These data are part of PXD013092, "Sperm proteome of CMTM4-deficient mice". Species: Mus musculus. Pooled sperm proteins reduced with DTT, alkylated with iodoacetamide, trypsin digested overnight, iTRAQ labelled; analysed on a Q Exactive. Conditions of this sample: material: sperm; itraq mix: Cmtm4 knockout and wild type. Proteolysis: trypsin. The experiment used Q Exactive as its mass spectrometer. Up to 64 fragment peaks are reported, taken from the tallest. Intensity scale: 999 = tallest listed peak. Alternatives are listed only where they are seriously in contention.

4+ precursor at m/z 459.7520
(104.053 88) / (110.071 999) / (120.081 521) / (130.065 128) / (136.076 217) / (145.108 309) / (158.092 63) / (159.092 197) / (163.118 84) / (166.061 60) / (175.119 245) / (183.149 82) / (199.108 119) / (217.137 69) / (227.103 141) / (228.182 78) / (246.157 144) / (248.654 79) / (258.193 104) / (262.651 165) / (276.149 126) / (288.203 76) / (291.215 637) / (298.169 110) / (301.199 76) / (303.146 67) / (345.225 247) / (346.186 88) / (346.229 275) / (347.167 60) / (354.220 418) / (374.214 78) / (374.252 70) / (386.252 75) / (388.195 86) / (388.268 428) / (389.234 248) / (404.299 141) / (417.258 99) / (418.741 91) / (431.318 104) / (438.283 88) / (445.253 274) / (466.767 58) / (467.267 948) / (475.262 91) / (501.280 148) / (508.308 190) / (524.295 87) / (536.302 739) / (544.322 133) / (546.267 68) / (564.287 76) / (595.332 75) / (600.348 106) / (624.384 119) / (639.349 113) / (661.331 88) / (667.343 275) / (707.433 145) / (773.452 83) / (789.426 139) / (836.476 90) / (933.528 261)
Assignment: (itraq4)-MLFMVHPEYRPK(itraq4) (99%)
PTMs: an iTRAQ 4-plex tag on the N-terminus and an iTRAQ 4-plex tag on K12 | Formula: C80[13C]6H134N20[15N]2O18S2 | Calculated mass: 1834.9830 Da | Intensity explained: 60% | Bonds covered: 9 of 11 | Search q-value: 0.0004 | Observed mass: 1834.979 Da | Cleavage: one end was not made by the enzyme | Residues the ladder does not order: V5-H6, Y9-R10
Ions assigned:
- imm. M, 104.053
- imm. H, 110.071
- imm. F, 120.081
- imm. Y, 136.076
- cleaved tag, 145.108
- internal-PE-CO, 199.108
- internal-PE, 227.103
- b1, 276.149
- y1, 291.215
- y4 2+, 354.220
- y2, 388.268
- b2, 389.234
- y5 2+, 418.741
- y6 2+, 467.267
- a3, 508.308
- b3, 536.302
- internal-PEYR, 546.267
- a4, 639.349
- b4, 667.343
- y4, 707.433
- y5, 836.476
- y6, 933.528